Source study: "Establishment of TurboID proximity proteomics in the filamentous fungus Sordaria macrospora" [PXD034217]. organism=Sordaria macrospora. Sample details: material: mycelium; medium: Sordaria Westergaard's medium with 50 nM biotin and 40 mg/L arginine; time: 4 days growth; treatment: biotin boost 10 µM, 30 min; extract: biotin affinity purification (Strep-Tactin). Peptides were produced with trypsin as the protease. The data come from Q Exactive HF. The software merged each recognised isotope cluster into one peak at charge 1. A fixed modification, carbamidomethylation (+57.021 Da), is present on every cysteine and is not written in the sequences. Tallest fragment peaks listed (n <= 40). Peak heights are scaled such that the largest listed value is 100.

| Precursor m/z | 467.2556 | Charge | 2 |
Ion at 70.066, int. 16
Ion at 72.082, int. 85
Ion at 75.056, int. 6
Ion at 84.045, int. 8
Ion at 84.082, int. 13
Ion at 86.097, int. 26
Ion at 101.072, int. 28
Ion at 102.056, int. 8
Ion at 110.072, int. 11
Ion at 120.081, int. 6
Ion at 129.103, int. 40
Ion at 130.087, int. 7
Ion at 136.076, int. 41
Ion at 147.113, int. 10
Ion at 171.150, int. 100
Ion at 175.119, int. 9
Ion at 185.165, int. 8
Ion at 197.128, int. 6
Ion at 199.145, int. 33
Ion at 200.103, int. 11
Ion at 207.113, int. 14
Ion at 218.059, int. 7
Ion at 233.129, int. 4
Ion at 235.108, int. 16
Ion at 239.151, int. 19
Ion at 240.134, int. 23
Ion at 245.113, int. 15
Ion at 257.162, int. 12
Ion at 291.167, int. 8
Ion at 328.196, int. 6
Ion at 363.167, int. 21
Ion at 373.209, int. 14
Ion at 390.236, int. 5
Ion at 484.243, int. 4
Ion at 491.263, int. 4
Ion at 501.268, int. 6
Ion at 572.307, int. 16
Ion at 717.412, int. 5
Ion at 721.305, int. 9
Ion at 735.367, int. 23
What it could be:
#1 VVYAQKPE - 0.99
Mods: none
Chemical formula: C43H68N10O13
Calculated monoisotopic mass: 932.4967 Da
Backbone bonds with an ion: 5 of 7
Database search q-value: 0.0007
Protein: Methyltransferase (SMACR_05314, A0A8S8ZY20)
Species: Sordaria macrospora
Precursor neutral mass: 932.497 Da
Order not shown by the fragments: P7-E8
Peak labels: 245.113 y(2), 373.209 y(3), 501.268 y(4), 572.307 y(5), 735.367 y(6), 199.145 b(2), 484.243 y(4)-NH3, 171.150 a(2), 200.103 internal AQ, 207.113 internal YA-CO, 235.108 internal YA, 257.162 internal QK, 328.196 internal AQK, 363.167 internal YAQ, 491.263 internal YAQK, 70.066 immonium P, 72.082 immonium V, 84.045 immonium E-H2O, 84.082 immonium K-NH3, 101.072 immonium Q, 102.056 immonium E, 136.076 immonium Y